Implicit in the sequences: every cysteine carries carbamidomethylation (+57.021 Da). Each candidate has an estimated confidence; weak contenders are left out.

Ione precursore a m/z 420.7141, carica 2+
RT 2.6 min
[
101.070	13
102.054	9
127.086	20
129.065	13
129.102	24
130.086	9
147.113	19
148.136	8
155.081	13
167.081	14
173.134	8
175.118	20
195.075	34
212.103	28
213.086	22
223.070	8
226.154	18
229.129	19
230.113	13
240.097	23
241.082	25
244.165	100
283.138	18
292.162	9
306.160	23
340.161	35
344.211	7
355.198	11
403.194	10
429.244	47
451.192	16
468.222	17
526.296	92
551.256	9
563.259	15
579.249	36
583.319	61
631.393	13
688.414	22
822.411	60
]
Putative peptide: QEGPGQPK (confident)
Modified residues: none
Molecular formula: C35H57N11O13
Theoretical neutral mass: 839.4137 Da
Backbone bonds with an ion: 5 of 7
Marked peaks:
244.165 → y2
526.296 → y5
583.319 → y6
429.244 → y4
579.249 → b6-H2O
340.161 → int(GPGQ)
212.103 → int(GPG)
241.082 → b2-NH3
129.102 → y1-H2O
240.097 → b2-H2O
127.086 → int(GP-CO)
147.113 → y1
283.138 → int(PGQ)
226.154 → y2-H2O
451.192 → b5-H2O
155.081 → int(GP)
230.113 → a2
101.070 → a1
355.198 → y3-NH3
292.162 → y6 2+
130.086 → y1-NH3
102.054 → imm. E

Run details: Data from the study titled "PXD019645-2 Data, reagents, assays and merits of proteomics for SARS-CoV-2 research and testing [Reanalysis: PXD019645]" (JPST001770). The sample was digested using trypsin. MS used: Orbitrap Fusion Lumos.